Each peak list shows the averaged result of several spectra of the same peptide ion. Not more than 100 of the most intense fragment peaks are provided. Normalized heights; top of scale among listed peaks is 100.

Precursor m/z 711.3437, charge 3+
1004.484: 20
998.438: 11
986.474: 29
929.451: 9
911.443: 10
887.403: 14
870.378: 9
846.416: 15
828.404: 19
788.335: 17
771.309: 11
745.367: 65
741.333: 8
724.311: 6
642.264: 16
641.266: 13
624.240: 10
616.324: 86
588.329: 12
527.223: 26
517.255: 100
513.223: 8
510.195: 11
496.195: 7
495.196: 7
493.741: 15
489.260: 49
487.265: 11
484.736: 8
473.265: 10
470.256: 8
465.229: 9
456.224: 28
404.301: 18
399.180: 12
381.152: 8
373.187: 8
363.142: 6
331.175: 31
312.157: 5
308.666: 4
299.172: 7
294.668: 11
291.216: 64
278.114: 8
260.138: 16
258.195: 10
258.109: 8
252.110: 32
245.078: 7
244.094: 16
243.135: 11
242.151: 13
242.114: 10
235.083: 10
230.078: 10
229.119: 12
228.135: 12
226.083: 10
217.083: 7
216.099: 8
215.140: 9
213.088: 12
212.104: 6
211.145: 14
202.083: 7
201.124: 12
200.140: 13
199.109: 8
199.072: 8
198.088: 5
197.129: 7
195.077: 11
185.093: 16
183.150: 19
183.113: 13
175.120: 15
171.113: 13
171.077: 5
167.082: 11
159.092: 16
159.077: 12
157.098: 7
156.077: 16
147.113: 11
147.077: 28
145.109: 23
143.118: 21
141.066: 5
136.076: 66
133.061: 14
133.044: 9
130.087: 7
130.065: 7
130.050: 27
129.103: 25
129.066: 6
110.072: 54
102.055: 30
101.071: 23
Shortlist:
#1 (+144.10)-DAWVETTGLQVFNHNEQ (confidence 0.99)
PTMs: an iTRAQ 4-plex tag on the N-terminus | Formula: C91[13C]3H138N25[15N]O31 | Calculated mass: 2131.0092 Da | Share of listed intensity explained: 61% | Backbone bonds with an ion: 12 of 16 | Protein: DNA/RNA-binding protein ALBA4 (ALBA4, A0A5K1K8Y8) | Residues: 356-372 | Residues the ladder does not order: T7-G8, L9-Q10, H14-E16
Explained peaks:
immonium Q: 101.07
immonium E: 102.06
immonium H: 110.07
y1-H2O: 129.07
y1-NH3: 130.05
internal TG-H2O: 141.07
internal GL-CO: 143.12
intact tag: 145.11
y1: 147.08
internal TG: 159.08
immonium W: 159.09
internal GL: 171.11
internal QV-CO: 200.14
internal VE-CO: 201.12
internal NE-CO: 216.10
internal NE-H2O: 226.08
internal QV: 228.14
internal VE: 229.12
internal LQ: 242.15
internal NE: 244.09
internal NH: 252.11
y2-H2O: 258.11
b1: 260.14
internal GLQ: 299.17
b2: 331.18
internal HNE-H2O: 363.14
internal HNE: 381.15
internal FNH: 399.18
a3: 489.26
internal NHNE: 495.20
y4-NH3: 510.20
internal FNHN: 513.22
b3: 517.26
y4: 527.22
a4: 588.33
b4: 616.32
y5-NH3: 624.24
y5: 641.27
b5: 745.37
y6-NH3: 771.31
y6: 788.34
b6-H2O: 828.40
b6: 846.42
y7-NH3: 870.38
y7: 887.40
b7-H2O: 929.45
b8-H2O: 986.47
y8-NH3: 998.44
b8: 1004.48

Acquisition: Sample source (organism): Plasmodium falciparum. Fragmentation method: HCD.